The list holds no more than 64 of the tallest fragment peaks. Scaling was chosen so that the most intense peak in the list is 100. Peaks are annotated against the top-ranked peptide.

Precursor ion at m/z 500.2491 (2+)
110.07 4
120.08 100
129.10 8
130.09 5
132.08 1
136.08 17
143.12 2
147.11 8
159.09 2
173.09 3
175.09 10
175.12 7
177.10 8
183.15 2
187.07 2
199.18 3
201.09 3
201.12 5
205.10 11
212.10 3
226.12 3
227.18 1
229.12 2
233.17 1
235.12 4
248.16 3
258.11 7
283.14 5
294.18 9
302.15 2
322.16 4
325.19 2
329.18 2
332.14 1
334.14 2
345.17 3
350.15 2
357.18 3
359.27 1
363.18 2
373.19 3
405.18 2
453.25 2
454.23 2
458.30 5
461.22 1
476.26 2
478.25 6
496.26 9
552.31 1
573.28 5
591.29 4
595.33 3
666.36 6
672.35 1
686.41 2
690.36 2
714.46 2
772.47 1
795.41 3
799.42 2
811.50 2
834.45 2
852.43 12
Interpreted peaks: 120.08: immonium F, 129.10: y1-H2O, 130.09: y1-NH3, 147.11: y1, 159.09: immonium W, 177.10: a2, 187.07: int GE, 205.10: b2, 294.18: y2, 334.14: b3, 373.19: int SVW, 666.36: y5, 795.41: y6, 852.43: y7
Plausible peptides:
1) FGESVWFK (prob. 98%)
Modified residues: none | Elemental formula: C50H66N10O12 | Error: -2.5 ppm | Matched intensity: 52% | Backbone bonds with an ion: 5 of 7 | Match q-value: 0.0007 | Source protein: Chlorophyll a-b binding protein, chloroplastic (LOC123151167, A0A3B6RHL2) | Taxon: Triticum aestivum | Precursor neutral mass: 998.484 Da | Residues whose order the peaks leave open: S4-W6

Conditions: Protease used: trypsin. Fragmentation type: HCD.